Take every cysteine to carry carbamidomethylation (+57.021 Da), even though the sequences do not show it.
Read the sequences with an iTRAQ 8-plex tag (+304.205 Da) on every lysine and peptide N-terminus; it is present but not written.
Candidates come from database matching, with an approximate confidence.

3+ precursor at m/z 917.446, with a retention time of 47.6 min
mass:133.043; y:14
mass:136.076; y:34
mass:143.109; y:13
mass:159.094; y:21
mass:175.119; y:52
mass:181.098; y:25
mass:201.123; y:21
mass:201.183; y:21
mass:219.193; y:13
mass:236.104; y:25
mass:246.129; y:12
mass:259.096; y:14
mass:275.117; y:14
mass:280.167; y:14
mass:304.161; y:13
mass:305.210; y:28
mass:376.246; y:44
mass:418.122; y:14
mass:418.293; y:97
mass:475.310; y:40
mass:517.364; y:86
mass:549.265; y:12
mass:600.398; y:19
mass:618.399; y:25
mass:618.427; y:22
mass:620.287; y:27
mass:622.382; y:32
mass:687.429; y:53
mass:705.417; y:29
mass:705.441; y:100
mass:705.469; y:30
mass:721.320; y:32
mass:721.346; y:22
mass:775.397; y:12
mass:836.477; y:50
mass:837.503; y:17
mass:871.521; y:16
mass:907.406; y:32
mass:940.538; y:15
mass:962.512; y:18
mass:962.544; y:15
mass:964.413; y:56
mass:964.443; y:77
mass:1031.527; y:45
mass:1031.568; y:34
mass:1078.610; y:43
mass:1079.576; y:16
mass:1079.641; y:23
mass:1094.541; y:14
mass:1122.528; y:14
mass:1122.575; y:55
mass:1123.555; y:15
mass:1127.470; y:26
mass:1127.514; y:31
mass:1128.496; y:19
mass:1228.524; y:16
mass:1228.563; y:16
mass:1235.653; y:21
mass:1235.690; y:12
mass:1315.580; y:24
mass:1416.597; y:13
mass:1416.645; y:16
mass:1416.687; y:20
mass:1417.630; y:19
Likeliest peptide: LVTSPCCIVTSTYGWTANMER, very strong
Modified residues: only the fixed ones
Molecular formula: C111[13C]7H188N31[15N]O37S3
Calculated mass: 2749.3180 Da
Matched intensity: 48%
Bonds covered: 16 of 20
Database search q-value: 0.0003
Protein match: Heat shock protein 90 alpha family class A member 1 (HSP90AA1, A0ABI7XXT9)
Observed mass: 2749.316 Da
Order not fixed by the main ion series: T3-S4, P5-C6, A17-M19
Annotated peaks: 705.441 is b4, 418.293 is b1, 517.364 is b2, 964.443 is y8, 1122.575 is b7, 687.429 is b4-H2O, 175.119 is y1, 136.076 is Y immonium, 721.320 is y6, 907.406 is y7, 1127.514 is y9, 620.287 is y5, 1315.580 is y11, 159.094 is W immonium, 201.123 is VT internal, 1235.653 is b8, 600.398 is b3-H2O, 1228.524 is y10, 1416.645 is y12, 962.544 is b6, 133.043 is C(cam) immonium, 418.122 is PCC internal, 304.161 is y2

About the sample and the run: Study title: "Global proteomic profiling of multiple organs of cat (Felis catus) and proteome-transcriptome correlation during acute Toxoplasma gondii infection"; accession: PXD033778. The sample analysed here came from Felis catus. The sample: time: 7 days post-infection. Protease: trypsin. MS used: TripleTOF 5600.